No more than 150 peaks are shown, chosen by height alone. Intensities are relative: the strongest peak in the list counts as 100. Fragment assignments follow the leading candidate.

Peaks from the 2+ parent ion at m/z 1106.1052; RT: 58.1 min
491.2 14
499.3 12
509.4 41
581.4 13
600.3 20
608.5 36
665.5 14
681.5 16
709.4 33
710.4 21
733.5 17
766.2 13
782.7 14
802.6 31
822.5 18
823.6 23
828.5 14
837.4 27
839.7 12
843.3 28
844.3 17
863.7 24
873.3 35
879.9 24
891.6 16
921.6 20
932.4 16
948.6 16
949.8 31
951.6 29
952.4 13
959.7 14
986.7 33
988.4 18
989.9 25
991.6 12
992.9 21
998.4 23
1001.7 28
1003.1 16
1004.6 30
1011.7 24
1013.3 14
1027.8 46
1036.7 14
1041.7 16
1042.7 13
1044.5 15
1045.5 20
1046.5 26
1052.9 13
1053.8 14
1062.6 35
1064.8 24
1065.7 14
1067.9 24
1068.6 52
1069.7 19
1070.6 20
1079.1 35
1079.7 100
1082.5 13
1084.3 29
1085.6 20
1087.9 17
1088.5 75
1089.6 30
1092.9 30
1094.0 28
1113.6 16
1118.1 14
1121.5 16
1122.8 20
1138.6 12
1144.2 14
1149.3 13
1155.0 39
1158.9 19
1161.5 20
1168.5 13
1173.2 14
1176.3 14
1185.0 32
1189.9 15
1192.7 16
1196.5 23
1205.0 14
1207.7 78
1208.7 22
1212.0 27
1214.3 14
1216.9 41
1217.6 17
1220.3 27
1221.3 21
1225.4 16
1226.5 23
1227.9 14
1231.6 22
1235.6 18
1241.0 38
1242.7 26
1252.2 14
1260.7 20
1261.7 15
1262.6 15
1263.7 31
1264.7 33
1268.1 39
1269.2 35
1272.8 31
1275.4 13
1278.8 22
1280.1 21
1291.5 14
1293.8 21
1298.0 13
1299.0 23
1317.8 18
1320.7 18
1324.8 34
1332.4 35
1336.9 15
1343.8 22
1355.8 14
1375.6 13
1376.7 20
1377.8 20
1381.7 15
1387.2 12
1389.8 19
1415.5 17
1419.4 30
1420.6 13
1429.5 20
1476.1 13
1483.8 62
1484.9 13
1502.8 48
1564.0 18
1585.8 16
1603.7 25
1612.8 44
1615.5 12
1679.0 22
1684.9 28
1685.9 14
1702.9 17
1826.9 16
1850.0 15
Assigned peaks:
m/z 509.4: y4
m/z 581.4: b6-H2O
m/z 608.5: y5
m/z 709.4: y6
m/z 802.6: b14++
m/z 822.5: y7
m/z 891.6: b8
m/z 949.8: y16++
m/z 951.6: y8
m/z 1004.6: b9
m/z 1070.6: y18++
m/z 1079.7: y9
m/z 1207.7: y10
m/z 1208.7: y10 13C
m/z 1242.7: b11-H2O
m/z 1260.7: b11
m/z 1261.7: b11 13C
m/z 1320.7: y11
m/z 1389.8: b12
m/z 1483.8: y12
m/z 1502.8: b13
m/z 1612.8: y13
m/z 1684.9: b15-H2O
m/z 1702.9: b15
m/z 1850.0: b16
Matches:
1. ALEATIEYIKQELTVFQSK, probability 0.99
Modifications: none; Chemical formula: C101H163N23O32; Precursor mass error: +5.6 ppm; Matched intensity: 23%; Backbone bonds with an ion: 13 of 18; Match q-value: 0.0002; Order not fixed by the main ion series: L2-E3, A4-I6, Q17-K19

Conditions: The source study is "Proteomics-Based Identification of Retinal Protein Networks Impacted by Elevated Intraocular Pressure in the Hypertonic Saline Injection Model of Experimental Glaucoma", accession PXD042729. The analysed material came from Rattus norvegicus. Sample details: strain: Brown Norway; material: retina; health: ocular hypertension; treatment: hypertonic saline episcleral vein injection; time: 3 weeks after ocular hypertension. Protein cleavage by trypsin. Analysis was carried out on LTQ Orbitrap Velos. The fragment scans are low resolution (about ±0.5 m/z).